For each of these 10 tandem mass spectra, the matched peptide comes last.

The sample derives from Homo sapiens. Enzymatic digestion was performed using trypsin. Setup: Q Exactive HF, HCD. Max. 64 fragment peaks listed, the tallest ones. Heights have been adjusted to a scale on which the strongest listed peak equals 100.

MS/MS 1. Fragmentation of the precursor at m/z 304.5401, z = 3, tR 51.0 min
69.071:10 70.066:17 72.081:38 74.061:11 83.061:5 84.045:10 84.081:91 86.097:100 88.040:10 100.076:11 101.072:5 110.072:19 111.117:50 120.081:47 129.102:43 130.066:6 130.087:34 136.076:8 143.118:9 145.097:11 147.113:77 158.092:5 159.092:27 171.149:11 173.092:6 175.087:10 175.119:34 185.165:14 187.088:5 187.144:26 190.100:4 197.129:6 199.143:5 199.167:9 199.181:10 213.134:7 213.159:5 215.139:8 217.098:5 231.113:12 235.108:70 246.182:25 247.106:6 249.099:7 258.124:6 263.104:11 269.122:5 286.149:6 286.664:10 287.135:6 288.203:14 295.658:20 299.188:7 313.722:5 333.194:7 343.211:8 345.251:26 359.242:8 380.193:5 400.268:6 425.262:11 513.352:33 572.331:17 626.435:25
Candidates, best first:
1) ATLIIRPK [98%]
Modified residues: none; Chemical formula: C42H78N12O10; Monoisotopic mass: 910.5964 Da; Species: Homo sapiens
Peak annotations: 147.113 is y1; 74.061 is y1²⁺; 400.268 is y3; 513.352 is y4; 626.435 is y5; 313.722 is y5²⁺; 173.092 is b2; 129.102 is y1-H2O; 130.087 is y1-NH3; 145.097 is a2; 70.066 is immonium P; 84.081 is immonium K-NH3; 86.097 is immonium L/I

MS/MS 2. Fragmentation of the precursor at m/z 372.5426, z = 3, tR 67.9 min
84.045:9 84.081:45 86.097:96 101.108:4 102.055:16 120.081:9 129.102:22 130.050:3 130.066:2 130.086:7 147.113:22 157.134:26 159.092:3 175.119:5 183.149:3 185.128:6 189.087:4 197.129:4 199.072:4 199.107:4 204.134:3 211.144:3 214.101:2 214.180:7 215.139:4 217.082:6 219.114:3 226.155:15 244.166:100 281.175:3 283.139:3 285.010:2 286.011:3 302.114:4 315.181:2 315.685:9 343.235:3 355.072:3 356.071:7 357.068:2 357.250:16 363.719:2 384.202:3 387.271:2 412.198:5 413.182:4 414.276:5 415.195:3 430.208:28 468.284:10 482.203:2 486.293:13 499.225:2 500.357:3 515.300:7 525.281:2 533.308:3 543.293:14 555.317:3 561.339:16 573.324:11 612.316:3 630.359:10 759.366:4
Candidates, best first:
1) KWDLSELPK [99%]
Modified residues: none; Chemical formula: C52H82N12O15; Monoisotopic mass: 1114.6023 Da; Species: Homo sapiens
Peak annotations: 147.113 is y1; 244.166 is y2; 357.250 is y3; 486.293 is y4; 573.324 is y5; 315.181 is b2; 430.208 is b3; 543.293 is b4; 759.366 is b6; 129.102 is y1-H2O; 130.086 is y1-NH3; 226.155 is y2-H2O; 468.284 is y4-H2O; 555.317 is y5-H2O; 412.198 is b3-H2O; 413.182 is b3-NH3; 525.281 is b4-H2O; 612.316 is b5-H2O; 101.108 is a1; 515.300 is a4; 183.149 is internal LP-CO; 189.087 is internal SE-CO; 199.072 is internal SE-H2O; 211.144 is internal LP; 217.082 is internal SE; 302.114 is internal WD; 415.195 is internal WDL; 84.045 is immonium E-H2O; 84.081 is immonium K-NH3; 86.097 is immonium L/I; 102.055 is immonium E; 159.092 is immonium W

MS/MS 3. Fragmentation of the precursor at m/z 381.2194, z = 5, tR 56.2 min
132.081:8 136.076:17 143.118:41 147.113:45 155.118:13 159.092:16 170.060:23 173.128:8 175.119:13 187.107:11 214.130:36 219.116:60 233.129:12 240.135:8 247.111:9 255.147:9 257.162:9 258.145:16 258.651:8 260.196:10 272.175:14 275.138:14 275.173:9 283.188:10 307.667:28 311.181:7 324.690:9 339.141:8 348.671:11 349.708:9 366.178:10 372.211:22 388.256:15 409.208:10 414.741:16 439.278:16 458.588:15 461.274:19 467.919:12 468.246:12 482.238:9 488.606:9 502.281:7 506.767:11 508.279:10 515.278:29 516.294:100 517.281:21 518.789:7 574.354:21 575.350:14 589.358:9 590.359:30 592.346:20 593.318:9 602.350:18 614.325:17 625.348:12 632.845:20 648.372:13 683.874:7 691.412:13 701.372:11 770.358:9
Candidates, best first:
1) RGPKPYSLHLDHIIQK [99%]
Modified residues: none; Chemical formula: C87H140N26O22; Monoisotopic mass: 1901.0636 Da; Species: Homo sapiens
Peak annotations: 147.113 is y1; 275.173 is y2; 388.256 is y3; 602.350 is y10²⁺; 683.874 is y11²⁺; 488.606 is y12³⁺; 214.130 is b2; 311.181 is b3; 439.278 is b4; 518.789 is b9²⁺; 632.845 is b11²⁺; 701.372 is b12²⁺; 467.919 is b12³⁺; 257.162 is y2-H2O; 258.145 is y2-NH3; 283.188 is a3; 366.178 is internal HLD; 136.076 is immonium Y

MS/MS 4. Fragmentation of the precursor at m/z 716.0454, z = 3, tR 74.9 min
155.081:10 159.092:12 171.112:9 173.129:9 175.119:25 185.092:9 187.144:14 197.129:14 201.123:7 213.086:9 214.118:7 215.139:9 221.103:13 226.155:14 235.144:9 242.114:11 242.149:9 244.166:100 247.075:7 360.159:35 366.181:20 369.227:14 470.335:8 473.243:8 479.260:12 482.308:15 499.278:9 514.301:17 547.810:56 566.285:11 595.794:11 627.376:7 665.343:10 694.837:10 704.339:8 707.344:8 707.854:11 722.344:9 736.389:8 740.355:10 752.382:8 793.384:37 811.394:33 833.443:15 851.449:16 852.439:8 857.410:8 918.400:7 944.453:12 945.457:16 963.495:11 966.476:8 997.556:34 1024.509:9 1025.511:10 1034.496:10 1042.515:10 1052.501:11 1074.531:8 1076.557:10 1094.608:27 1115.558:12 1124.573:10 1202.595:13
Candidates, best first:
1) IDHLSSSAPGSPPDLLESVPK [90%]
Modified residues: none; Chemical formula: C94H152N24O33; Monoisotopic mass: 2145.0954 Da; Species: Homo sapiens
Peak annotations: 244.166 is y2; 997.556 is y9; 499.278 is y9²⁺; 1094.608 is y10; 547.810 is y10²⁺; 366.181 is b3; 479.260 is b4; 740.355 is b7; 811.394 is b8; 1052.501 is b11; 226.155 is y2-H2O; 722.344 is b7-H2O; 793.384 is b8-H2O; 1034.496 is b11-H2O; 201.123 is a2; 1024.509 is a11; 155.081 is internal PG; 185.092 is internal SP; 197.129 is internal VP; 213.086 is internal PD; 242.114 is internal PGS; 1025.511 is a11 iso1

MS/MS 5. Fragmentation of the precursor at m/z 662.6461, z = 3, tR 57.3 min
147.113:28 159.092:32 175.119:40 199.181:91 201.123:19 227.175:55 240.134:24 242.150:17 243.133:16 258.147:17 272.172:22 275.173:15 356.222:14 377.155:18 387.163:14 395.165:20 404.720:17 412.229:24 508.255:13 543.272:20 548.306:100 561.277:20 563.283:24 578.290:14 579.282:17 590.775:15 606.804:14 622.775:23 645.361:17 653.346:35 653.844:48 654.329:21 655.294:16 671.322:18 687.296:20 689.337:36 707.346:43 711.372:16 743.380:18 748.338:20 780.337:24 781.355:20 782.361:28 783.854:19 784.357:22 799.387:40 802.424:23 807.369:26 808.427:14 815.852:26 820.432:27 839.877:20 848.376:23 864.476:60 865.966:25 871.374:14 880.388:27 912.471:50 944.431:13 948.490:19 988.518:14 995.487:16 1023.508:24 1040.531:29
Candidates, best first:
1) ILEAWEANDHTQAAGGM[Oxidation]R [90%]
Modified residues: oxidation on M17; Chemical formula: C83H128N26O29S; Monoisotopic mass: 1984.9061 Da; Species: Homo sapiens
Peak annotations: 175.119 is y1; 807.369 is y8; 944.431 is y9; 622.775 is y12²⁺; 687.296 is y13²⁺; 780.337 is y14²⁺; 815.852 is y15²⁺; 880.388 is y16²⁺; 227.175 is b2; 356.222 is b3; 743.380 is y8-CH4SO; 590.775 is y12-CH4SO²⁺; 655.294 is y13-CH4SO²⁺; 748.338 is y14-CH4SO²⁺; 783.854 is y15-CH4SO²⁺; 848.376 is y16-CH4SO²⁺; 871.374 is y16-H2O²⁺; 199.181 is a2; 387.163 is internal EAW; 159.092 is immonium W; 784.357 is y15-CH4SO²⁺ iso1

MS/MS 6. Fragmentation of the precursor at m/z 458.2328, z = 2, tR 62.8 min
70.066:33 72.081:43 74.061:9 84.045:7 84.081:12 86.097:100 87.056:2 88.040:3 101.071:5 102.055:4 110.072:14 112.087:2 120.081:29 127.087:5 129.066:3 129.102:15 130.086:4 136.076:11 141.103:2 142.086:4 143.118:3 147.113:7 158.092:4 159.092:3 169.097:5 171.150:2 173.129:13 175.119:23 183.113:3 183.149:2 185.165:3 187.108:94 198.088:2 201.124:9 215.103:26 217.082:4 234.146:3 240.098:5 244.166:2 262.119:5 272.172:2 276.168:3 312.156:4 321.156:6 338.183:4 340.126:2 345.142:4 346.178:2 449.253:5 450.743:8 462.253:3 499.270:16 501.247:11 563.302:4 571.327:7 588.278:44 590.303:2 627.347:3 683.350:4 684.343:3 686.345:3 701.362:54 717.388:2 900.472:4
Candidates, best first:
1) DVLSYYR [99%]
Modified residues: none; Chemical formula: C42H62N10O13; Monoisotopic mass: 914.4498 Da; Species: Homo sapiens
Peak annotations: 175.119 is y1; 338.183 is y2; 501.247 is y3; 588.278 is y4; 701.362 is y5; 215.103 is b2; 158.092 is y1-NH3; 321.156 is y2-NH3; 683.350 is y5-H2O; 88.040 is a1; 187.108 is a2; 173.129 is internal LS-CO; 183.113 is internal LS-H2O; 201.124 is internal LS; 72.081 is immonium V; 86.097 is immonium L/I; 112.087 is immonium R-NH3; 136.076 is immonium Y

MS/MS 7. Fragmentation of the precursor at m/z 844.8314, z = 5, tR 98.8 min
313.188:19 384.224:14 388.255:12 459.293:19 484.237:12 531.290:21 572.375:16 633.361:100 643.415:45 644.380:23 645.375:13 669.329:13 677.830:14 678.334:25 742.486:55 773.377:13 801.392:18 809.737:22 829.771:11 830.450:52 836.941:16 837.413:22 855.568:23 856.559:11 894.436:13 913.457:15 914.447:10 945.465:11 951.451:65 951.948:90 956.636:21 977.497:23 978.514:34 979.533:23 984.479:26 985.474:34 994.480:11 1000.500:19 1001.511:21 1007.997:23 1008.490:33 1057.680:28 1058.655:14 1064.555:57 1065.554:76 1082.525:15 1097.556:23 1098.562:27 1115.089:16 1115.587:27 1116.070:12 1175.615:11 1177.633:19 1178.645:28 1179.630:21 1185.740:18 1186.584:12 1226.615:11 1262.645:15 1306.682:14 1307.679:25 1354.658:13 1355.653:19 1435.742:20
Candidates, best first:
1) AIQAYGMKPHDIFEANDLFENGNMTQVQTTLVALAGLAK [90%]
Modified residues: none; Chemical formula: C187H295N49O58S2; Monoisotopic mass: 4219.1082 Da; Species: Homo sapiens
Peak annotations: 388.255 is y4; 459.293 is y5; 572.375 is y6; 643.415 is y7; 742.486 is y8; 855.568 is y9; 1057.680 is y11; 1185.740 is y12; 313.188 is b3; 384.224 is b4; 1097.556 is b10; 801.392 is b14²⁺; 951.451 is b17²⁺; 1007.997 is b18²⁺; 1307.679 is b12-H2O; 951.948 is b17²⁺ iso1; 1008.490 is b18²⁺ iso1; 1098.562 is b10 iso1

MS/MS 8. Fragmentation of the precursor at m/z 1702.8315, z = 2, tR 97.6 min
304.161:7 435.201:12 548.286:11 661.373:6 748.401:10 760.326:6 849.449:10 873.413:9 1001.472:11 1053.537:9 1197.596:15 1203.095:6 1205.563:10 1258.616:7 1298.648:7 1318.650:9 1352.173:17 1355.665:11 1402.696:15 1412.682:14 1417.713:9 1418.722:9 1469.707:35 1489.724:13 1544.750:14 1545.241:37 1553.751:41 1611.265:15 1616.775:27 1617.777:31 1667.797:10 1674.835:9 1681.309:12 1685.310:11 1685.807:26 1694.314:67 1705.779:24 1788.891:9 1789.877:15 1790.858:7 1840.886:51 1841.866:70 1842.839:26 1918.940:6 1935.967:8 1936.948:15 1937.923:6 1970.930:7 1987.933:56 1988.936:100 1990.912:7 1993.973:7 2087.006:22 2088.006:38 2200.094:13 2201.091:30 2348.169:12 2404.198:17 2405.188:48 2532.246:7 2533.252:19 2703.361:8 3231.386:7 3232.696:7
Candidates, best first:
1) LADQC[Propionamide]TGLQGFLVFHSFGGGTGSGFTSLLMER [99%]
Modified residues: propionamide on C5; Chemical formula: C151H230N40O46S2; Monoisotopic mass: 3403.6329 Da
Peak annotations: 304.161 is y2; 435.201 is y3; 548.286 is y4; 661.373 is y5; 748.401 is y6; 849.449 is y7; 1053.537 is y9; 1197.596 is y11; 1298.648 is y12; 1355.665 is y13; 1412.682 is y14; 1469.707 is y15; 1616.775 is y16; 1840.886 is y18; 1987.933 is y19; 2087.006 is y20; 2200.094 is y21; 2404.198 is y23; 2532.246 is y24; 760.326 is b7; 873.413 is b8; 1001.472 is b9; 1205.563 is b11; 1318.650 is b12; 1417.713 is b13; 1788.891 is b16; 1935.967 is b17; 1685.807 is y17-H2O; 1970.930 is y19-NH3; 1544.750 is y29-NH3²⁺; 1918.940 is b17-NH3; 1694.314 is precursor-NH3²⁺; 1418.722 is b13 iso1; 1545.241 is y29-NH3²⁺ iso1; 1617.777 is y16 iso1; 1988.936 is y19 iso1; 2088.006 is y20 iso1; 2201.091 is y21 iso1; 2533.252 is y24 iso1

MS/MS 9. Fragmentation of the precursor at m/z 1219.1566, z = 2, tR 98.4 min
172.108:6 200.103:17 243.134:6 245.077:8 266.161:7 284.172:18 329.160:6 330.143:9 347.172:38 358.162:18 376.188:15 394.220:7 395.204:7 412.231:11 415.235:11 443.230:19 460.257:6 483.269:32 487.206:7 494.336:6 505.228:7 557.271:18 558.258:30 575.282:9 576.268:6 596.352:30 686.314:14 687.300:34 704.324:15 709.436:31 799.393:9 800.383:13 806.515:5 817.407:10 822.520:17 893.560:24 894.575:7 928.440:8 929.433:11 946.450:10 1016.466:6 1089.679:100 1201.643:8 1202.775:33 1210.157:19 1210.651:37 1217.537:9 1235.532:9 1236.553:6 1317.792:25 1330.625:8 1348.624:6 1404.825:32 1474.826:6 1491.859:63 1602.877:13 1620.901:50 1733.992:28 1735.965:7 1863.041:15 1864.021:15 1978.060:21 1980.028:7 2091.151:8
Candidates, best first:
1) QAFLDELESSDLPVALLLAQHK [99%]
Modified residues: none; Chemical formula: C110H177N27O35; Monoisotopic mass: 2436.2900 Da; Species: Homo sapiens
Peak annotations: 284.172 is y2; 412.231 is y3; 483.269 is y4; 596.352 is y5; 709.436 is y6; 822.520 is y7; 893.560 is y8; 1089.679 is y10; 1202.775 is y11; 1317.792 is y12; 1404.825 is y13; 1491.859 is y14; 1620.901 is y15; 1733.992 is y16; 1863.041 is y17; 1978.060 is y18; 2091.151 is y19; 200.103 is b2; 347.172 is b3; 460.257 is b4; 575.282 is b5; 704.324 is b6; 817.407 is b7; 946.450 is b8; 1235.532 is b11; 1348.624 is b12; 266.161 is y2-H2O; 394.220 is y3-H2O; 395.204 is y3-NH3; 1474.826 is y14-NH3; 1602.877 is y15-H2O; 329.160 is b3-H2O; 330.143 is b3-NH3; 443.230 is b4-NH3; 557.271 is b5-H2O; 558.258 is b5-NH3; 686.314 is b6-H2O; 687.300 is b6-NH3; 799.393 is b7-H2O; 800.383 is b7-NH3; 928.440 is b8-H2O; 929.433 is b8-NH3; 1016.466 is b9-NH3; 1217.537 is b11-H2O; 1330.625 is b12-H2O; 172.108 is a2; 1210.157 is precursor-H2O²⁺; 1210.651 is precursor-NH3²⁺; 243.134 is internal EL; 245.077 is internal DE; 358.162 is internal LDE; 376.188 is internal FLD; 487.206 is internal DELE; 494.336 is internal PVALL; 505.228 is internal FLDE

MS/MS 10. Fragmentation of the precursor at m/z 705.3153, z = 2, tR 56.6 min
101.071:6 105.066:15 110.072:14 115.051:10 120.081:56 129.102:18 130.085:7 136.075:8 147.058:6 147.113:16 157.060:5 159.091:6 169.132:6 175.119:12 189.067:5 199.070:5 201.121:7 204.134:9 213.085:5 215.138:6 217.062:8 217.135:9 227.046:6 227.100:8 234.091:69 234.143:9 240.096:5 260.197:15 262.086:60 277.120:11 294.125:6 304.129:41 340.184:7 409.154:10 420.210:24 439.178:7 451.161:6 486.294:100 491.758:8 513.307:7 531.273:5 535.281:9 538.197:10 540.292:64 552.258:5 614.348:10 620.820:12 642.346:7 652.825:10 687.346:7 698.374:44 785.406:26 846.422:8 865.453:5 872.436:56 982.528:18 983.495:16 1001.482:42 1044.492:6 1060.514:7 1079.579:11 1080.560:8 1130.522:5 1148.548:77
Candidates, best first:
1) SC[Propionamide]FESSPDPELK [99%]
Modified residues: propionamide on C2; Chemical formula: C60H92N14O23S; Monoisotopic mass: 1408.6180 Da; Species: Homo sapiens
Peak annotations: 147.113 is y1; 260.197 is y2; 486.294 is y4; 698.374 is y6; 785.406 is y7; 872.436 is y8; 1001.482 is y9; 1148.548 is y10; 262.086 is b2; 409.154 is b3; 538.197 is b4; 129.102 is y1-H2O; 130.085 is y1-NH3; 234.091 is a2; 277.120 is internal FE; 120.081 is immonium F